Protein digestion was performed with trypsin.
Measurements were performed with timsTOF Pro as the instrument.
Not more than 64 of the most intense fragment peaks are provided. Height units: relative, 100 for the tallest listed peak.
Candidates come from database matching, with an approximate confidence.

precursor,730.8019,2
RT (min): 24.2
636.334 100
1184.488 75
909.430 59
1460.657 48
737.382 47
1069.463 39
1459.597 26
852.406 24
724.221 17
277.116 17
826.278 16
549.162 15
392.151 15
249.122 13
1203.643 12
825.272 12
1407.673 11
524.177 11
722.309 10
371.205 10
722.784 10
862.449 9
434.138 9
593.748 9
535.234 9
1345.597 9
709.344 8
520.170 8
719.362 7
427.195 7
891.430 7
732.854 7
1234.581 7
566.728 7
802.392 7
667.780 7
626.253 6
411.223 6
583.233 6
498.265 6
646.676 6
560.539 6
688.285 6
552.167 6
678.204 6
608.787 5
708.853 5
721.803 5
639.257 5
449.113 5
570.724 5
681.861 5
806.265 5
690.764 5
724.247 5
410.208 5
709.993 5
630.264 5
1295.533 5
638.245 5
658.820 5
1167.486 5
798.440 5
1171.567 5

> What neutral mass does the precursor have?
1459.589 Da, which is the difference m/z − 1.00728 multiplied by 2.

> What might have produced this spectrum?
* FEDC[Carbamidomethyl]GDTPQTYK (high, 99%)

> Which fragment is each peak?
636.334 y5, 1184.488 y10, 909.430 y8, 737.382 y6, 1069.463 y9, 852.406 y7, 724.221 b6, 277.116 b2, 249.122 a2, 825.272 b7, 535.234 y9²⁺, 411.223 y3, 721.803 precursor-H2O²⁺

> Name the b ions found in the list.
b2, b6 and b7.

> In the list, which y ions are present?
y3, y5, y6, y7, y8, y9 and y10.